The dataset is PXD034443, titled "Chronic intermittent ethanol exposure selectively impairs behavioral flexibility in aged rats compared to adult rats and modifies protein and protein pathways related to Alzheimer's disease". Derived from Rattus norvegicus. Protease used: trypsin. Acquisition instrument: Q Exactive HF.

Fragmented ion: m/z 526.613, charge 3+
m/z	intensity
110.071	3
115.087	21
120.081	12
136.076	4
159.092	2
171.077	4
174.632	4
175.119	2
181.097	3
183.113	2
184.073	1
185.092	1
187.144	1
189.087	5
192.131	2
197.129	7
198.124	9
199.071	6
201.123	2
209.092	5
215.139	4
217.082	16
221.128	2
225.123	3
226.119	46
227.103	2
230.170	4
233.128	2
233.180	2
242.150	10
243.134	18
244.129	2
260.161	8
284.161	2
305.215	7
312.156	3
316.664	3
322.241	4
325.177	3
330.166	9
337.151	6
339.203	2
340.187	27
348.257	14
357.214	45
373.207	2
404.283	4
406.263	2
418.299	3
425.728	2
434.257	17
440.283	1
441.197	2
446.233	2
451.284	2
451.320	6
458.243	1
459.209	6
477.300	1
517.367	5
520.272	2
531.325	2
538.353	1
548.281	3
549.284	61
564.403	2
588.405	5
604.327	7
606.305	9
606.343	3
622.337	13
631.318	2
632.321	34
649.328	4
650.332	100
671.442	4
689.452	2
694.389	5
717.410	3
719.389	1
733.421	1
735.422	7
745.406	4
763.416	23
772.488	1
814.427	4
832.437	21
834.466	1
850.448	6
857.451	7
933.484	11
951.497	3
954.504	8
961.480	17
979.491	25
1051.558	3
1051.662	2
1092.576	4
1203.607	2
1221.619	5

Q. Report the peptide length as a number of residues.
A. A total of 11 residues.

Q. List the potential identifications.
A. (tmtpro)-EDTLSELEPQL
Confidence: 99%
Could also be: -

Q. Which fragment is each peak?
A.
* 183.113 = internal LS-H2O
* 187.144 = internal TL-CO
* 189.087 = internal DT-CO
* 197.129 = internal TL-H2O
* 198.124 = internal PQ-CO
* 199.071 = internal DT-H2O
* 201.123 = internal LS
* 209.092 = internal EP-H2O
* 215.139 = internal TL
* 217.082 = internal DT
* 226.119 = internal PQ
* 227.103 = internal EP
* 242.150 = y2-H2O
* 243.134 = y2-NH3
* 260.161 = y2
* 305.215 = tag ion
* 312.156 = internal DTL-H2O
* 330.166 = internal DTL
* 339.203 = y3-H2O
* 340.187 = y3-NH3
* 357.214 = y3
* 406.263 = a1
* 434.257 = b1
* 459.209 = internal SELE
* 549.284 = b2
* 622.337 = a3
* 632.321 = b3-H2O
* 650.332 = b3
* 735.422 = a4
* 745.406 = b4-H2O
* 763.416 = b4
* 832.437 = b5-H2O
* 850.448 = b5
* 951.497 = a6
* 961.480 = b6-H2O
* 979.491 = b6
* 1092.576 = b7
* 1203.607 = b8-H2O
* 1221.619 = b8

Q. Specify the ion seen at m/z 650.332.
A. Peak at m/z 650.332, assigned b3: the first 3 residues (EDT), charge 1+.

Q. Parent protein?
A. Inositol polyphosphate 5-phosphatase K (Inpp5k, Q5XIU8), residues 436 to 446.

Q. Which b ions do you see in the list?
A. b1, b2, b3, b4, b5, b6, b7 and b8.